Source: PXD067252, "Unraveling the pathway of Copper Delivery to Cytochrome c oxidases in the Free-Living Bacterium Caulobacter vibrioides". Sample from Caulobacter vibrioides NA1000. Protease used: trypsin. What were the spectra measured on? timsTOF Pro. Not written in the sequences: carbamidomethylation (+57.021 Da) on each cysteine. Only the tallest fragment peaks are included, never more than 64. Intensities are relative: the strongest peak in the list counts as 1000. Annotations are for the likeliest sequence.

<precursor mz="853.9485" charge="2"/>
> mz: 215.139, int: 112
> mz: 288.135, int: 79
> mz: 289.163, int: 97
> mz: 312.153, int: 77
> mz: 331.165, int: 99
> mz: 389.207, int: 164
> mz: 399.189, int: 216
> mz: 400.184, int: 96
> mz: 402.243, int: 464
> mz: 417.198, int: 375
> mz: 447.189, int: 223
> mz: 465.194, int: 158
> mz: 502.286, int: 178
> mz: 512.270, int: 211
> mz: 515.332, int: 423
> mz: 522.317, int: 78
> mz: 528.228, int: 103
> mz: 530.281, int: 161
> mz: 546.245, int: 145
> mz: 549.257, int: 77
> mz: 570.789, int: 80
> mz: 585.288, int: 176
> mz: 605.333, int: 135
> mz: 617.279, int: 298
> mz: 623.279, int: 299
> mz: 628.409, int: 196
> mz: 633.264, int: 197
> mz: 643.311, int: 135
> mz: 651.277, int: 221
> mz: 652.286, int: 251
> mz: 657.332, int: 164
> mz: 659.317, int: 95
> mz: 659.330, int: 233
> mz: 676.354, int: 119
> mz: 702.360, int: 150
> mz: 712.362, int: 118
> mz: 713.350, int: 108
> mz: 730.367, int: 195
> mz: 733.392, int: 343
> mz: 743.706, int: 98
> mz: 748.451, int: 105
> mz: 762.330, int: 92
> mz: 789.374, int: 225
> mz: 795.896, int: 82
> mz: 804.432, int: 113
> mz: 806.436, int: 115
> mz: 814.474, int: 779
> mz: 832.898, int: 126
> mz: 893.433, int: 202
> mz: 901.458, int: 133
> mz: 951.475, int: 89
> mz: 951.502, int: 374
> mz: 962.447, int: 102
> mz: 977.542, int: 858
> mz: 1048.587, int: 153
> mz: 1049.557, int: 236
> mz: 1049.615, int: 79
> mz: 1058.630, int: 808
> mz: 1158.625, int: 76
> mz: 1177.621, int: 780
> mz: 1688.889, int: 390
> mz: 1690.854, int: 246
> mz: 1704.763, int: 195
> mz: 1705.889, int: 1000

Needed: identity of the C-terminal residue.
R (arginine).

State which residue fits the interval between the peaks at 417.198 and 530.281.
Subtraction gives 113.083, which matches the residue mass of leucine or isoleucine (L/I) (113.084).

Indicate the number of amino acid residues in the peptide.
It contains 15 residues.

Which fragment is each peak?
| m/z | ion |
|---|---|
| 977.542 | y8 |
| 1177.621 | y10 |
| 814.474 | y7 |
| 402.243 | y3 |
| 515.332 | y4 |
| 417.198 | b4 |
| 659.330 | b6 |
| 399.189 | b4-H2O |
| 512.270 | b5-H2O |
| 893.433 | b8 |
| 628.409 | y5 |
| 730.367 | b7 |
| 502.286 | a5 |
| 530.281 | b5 |
| 1048.587 | y9 |
| 712.362 | b7-H2O |
| 215.139 | b2 |
| 289.163 | y2 |
| 312.153 | b3-H2O |

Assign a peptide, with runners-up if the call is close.
ITDSIEAYGEILLNR (0.99)

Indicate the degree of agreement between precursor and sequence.
Calc. m/z 853.9516, error -3.6 ppm.

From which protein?
TonB-dependent outer membrane receptor (CCNA_01155, A0A0H3C8S1), residues 364 to 378.

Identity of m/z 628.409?
The ion y5 gives the peak at m/z 628.409; it corresponds to the last 5 residues (ILLNR), charge 1+.

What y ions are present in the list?
y2, y3, y4, y5, y7, y8, y9 and y10.